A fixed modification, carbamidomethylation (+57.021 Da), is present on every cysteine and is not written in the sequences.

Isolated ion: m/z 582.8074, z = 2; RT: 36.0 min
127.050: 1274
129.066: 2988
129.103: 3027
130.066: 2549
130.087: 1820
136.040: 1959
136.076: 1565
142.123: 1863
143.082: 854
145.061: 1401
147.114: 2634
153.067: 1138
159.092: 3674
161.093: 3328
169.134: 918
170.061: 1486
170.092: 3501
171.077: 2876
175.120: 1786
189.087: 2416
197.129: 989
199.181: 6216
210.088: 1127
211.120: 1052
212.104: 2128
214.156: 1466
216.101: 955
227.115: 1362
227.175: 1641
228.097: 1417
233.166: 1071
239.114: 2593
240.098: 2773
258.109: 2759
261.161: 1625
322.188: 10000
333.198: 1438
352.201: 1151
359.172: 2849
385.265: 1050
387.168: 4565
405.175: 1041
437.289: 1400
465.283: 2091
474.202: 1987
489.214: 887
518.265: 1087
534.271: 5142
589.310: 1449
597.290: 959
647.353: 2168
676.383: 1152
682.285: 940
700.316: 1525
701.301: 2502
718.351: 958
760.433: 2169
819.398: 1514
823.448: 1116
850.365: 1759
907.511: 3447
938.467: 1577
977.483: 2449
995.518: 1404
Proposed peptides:
- EQFLIPDFR (firm)
Molecular formula: C55H81N13O15; Calculated mass: 1163.5975 Da; Precursor mass error: +2.3 ppm; Share of listed intensity explained: 28%; Cleavages seen: 6 of 8; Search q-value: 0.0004; Stretches of unproven order: E1-Q2, P6-D7
Fragment assignments:
mz,ion
175.120,y1
240.098,b2-H2O
258.109,b2
322.188,y2
387.168,b3-H2O
405.175,b3
518.265,b4
534.271,y4
647.353,y5
760.433,y6
907.511,y7

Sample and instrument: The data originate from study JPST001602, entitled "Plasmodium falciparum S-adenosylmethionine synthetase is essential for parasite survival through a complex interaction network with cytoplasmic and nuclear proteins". The protease here was trypsin. Ion dissociation was performed by HCD.